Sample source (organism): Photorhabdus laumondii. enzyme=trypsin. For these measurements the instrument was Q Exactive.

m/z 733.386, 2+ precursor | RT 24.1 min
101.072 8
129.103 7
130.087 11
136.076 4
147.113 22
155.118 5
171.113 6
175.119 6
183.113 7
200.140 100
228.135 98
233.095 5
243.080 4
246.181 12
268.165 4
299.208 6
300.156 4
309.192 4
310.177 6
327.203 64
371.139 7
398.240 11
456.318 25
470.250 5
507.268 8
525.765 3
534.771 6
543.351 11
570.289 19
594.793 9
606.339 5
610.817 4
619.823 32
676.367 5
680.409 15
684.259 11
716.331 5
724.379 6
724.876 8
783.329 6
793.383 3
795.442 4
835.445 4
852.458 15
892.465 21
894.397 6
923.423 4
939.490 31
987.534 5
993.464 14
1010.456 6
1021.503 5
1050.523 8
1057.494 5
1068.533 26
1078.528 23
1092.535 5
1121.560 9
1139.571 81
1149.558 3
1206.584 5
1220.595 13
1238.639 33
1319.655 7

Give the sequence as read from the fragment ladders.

At charge 2+, a precursor m/z of 733.386 gives a neutral mass of 1464.757 Da.

In the y series, reading runs from the C-terminus and begins at water plus a proton (19.018):
y1 147.113: +128.095 = K
y2 246.181: +99.068 = V
y4 456.318: +210.137 = a gap that fits L/I + P (order open)
y5 543.351: +87.033 = S
y6 680.409: +137.058 = H
y7 795.442: +115.033 = D
y8 852.458: +57.016 = G
y9 939.490: +87.032 = S
y10 1068.533: +129.043 = E
y11 1139.571: +71.038 = A
y12 1238.639: +99.068 = V
The whole peptide (MH+) lies 227.13 above the last y ion, matching a gap that fits A + R, or L/I + N, or Q + V (order open)

b series, N-terminal end first, starting from the mass of a proton (1.007):
b2 228.135: +227.128 = a gap that fits A + R, or L/I + N, or Q + V (order open)
b3 327.203: +99.068 = V
b4 398.240: +71.037 = A
b? 923.423: +525.183 = an unassigned stretch
b? 1010.456: +87.033 = S
b? 1220.595: +210.139 = a gap that fits L/I + P (order open)
b? 1319.655: +99.060 = V
Gap between the last b ion and the whole peptide (MH+, less water): 128.10 = K

These steps get as far as [227.128 Da]VAESGDHS[210.139 Da]VK, leaving the gaps open.

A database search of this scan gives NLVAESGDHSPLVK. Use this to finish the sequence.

NL accounts for the 227.128 gap (calc. 227.127).
PL accounts for the 210.139 gap (calc. 210.137).
Whole peptide: calculated 1464.757 Da, measured 1464.757.

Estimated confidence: 0.99
Annotated peaks: 200.140 -> a2; 228.135 -> b2; 1139.571 -> y11; 327.203 -> b3; 1238.639 -> y12; 619.823 -> y12^2+; 939.490 -> y9; 1068.533 -> y10; 456.318 -> y4; 147.113 -> y1; 570.289 -> y11^2+; 852.458 -> y8; 680.409 -> y6; 1220.595 -> b12; 246.181 -> y2; 543.351 -> y5; 130.087 -> y1-NH3; 398.240 -> b4; 1121.560 -> y11-H2O; 724.876 -> parent-NH3^2+; 1050.523 -> y10-H2O; 129.103 -> y1-H2O; 1319.655 -> b13; 299.208 -> a3; 310.177 -> b3-NH3; 1010.456 -> b10; 171.113 -> internal VA; 724.379 -> parent-H2O^2+; 534.771 -> y10^2+; 676.367 -> y13^2+; 470.250 -> y9^2+; 309.192 -> b3-H2O; 923.423 -> b9; 795.442 -> y7; 300.156 -> internal VAE; 525.765 -> y10-H2O^2+